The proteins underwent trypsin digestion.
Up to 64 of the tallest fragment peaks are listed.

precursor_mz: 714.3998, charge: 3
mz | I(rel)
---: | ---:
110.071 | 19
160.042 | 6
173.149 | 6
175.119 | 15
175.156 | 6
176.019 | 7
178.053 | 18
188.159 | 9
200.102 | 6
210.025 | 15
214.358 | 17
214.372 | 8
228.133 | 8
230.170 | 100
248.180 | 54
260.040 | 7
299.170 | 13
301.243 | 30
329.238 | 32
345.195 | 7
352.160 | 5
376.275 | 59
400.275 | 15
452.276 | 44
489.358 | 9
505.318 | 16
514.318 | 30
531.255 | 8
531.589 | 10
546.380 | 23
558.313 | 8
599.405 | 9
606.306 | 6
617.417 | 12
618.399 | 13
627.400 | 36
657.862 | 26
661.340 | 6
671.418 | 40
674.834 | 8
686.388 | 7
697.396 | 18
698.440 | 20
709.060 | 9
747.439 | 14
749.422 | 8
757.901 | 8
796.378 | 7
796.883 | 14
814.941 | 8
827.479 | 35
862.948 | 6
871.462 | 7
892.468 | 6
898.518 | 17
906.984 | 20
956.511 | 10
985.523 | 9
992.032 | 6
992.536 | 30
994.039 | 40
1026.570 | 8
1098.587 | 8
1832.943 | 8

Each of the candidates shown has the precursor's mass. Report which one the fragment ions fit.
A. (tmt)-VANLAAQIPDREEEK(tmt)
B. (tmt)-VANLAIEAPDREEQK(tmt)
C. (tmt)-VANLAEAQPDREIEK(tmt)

C

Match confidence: fairly confident
Ions assigned: y1+ 376.275 | y2+ 505.318 | y3+ 618.399 | y4+ 747.439 | y5++ 452.276 | y7++ 558.313 | y9++ 657.862 | y11++ 757.901 | y13++ 871.462 | y14++ 906.984 | b1+ 329.238 | b2+ 400.275 | b3+ 514.318 | b4+ 627.400 | b5+ 698.440 | b6+ 827.479 | b7+ 898.518 | b8+ 1026.570 | y7-NH3+ 1098.587 | y13-NH3++ 862.948 | a1+ 301.243 | a4+ 599.405 | int. AQ 200.102 | int. NL 228.133 | int. ANL 299.170 | intact tag 230.170